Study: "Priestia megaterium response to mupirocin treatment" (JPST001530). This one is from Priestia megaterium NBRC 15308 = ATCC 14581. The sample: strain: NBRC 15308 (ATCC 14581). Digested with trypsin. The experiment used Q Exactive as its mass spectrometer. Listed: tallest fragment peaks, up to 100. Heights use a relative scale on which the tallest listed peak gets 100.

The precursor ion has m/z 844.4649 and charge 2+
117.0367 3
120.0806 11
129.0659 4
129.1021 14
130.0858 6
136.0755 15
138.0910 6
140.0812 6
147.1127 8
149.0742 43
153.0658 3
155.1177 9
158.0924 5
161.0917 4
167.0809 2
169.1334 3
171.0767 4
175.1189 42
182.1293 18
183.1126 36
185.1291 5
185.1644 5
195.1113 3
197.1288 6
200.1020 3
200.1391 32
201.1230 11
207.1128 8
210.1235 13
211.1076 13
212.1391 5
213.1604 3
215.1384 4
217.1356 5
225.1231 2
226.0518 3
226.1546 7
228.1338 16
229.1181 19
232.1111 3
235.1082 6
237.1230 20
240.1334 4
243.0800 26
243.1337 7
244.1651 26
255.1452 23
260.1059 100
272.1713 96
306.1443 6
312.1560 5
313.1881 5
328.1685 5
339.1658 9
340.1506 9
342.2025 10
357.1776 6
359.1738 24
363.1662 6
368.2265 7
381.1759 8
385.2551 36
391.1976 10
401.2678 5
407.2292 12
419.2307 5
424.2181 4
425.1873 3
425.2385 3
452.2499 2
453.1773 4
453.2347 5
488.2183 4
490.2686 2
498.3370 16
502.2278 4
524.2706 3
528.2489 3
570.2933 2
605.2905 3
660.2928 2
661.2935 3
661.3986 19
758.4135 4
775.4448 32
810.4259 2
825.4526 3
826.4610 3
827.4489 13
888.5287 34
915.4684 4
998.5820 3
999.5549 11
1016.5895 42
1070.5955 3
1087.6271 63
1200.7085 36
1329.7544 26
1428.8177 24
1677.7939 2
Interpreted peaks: 175.1189 [y1]; 272.1713 [y2]; 385.2551 [y3]; 498.3370 [y4]; 661.3986 [y5]; 775.4448 [y6]; 888.5287 [y7]; 1016.5895 [y8]; 1087.6271 [y9]; 1200.7085 [y10]; 1329.7544 [y11]; 1428.8177 [y12]; 260.1059 [b2]; 359.1738 [b3]; 488.2183 [b4]; 158.0924 [y1-NH3]; 255.1452 [y2-NH3]; 368.2265 [y3-NH3]; 758.4135 [y6-NH3]; 999.5549 [y8-NH3]; 1070.5955 [y9-NH3]; 243.0800 [b2-NH3]; 232.1111 [a2]; 185.1291 [internal-LA]; 200.1020 [internal-AQ]; 200.1391 [internal-QV-CO]; 201.1230 [internal-VE-CO]; 211.1076 [internal-VE-H2O]; 215.1384 [internal-EL-CO]; 225.1231 [internal-EL-H2O]; 228.1338 [internal-QV]; 229.1181 [internal-VE]; 243.1337 [internal-EL]; 313.1881 [internal-LAQ]; 339.1658 [internal-QVE-H2O]; 342.2025 [internal-VEL]; 357.1776 [internal-QVE]; 391.1976 [internal-LNY]; 136.0755 [Y immonium]
Putative peptide: MQVELAQLNYLLPR (99%)
Mods: none
Formula: C76H126N20O21S
Precursor error: +1.5 ppm
Matched intensity: 66%